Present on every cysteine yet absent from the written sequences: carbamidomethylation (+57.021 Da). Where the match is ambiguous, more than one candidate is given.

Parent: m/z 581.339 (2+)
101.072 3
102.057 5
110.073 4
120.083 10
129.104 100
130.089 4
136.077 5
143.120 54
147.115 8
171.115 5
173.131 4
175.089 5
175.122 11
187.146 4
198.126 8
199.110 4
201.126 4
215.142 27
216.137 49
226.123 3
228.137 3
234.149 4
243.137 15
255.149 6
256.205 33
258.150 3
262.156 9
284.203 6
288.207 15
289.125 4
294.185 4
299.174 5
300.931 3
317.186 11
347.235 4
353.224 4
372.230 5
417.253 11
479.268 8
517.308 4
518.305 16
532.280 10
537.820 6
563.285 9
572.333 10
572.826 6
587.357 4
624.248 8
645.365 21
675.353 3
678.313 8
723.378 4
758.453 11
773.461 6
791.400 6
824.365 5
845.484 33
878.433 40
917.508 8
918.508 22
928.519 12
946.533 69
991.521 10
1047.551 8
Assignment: SKTSLIDELR - very likely
Chemical formula: C49H88N14O18
Protein's organism: Carnobacterium divergens
Residues whose order the peaks leave open: none
Annotated peaks: 102.057 (immonium E), 175.122 (y1), 198.126 (b2-H2O), 199.110 (b2-NH3), 216.137 (b2), 288.207 (y2), 299.174 (b3-H2O), 317.186 (b3), 417.253 (y3), 517.308 (b5), 532.280 (y4), 537.820 (y9++), 572.333 (prec-H2O++), 572.826 (prec-NH3++), 645.365 (y5), 758.453 (y6), 845.484 (y7), 928.519 (y8-H2O), 946.533 (y8)

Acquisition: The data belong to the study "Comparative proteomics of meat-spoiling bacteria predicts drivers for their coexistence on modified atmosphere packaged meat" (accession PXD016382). Protein cleavage by trypsin. Instrument = Q Exactive HF-X; fragmentation = HCD.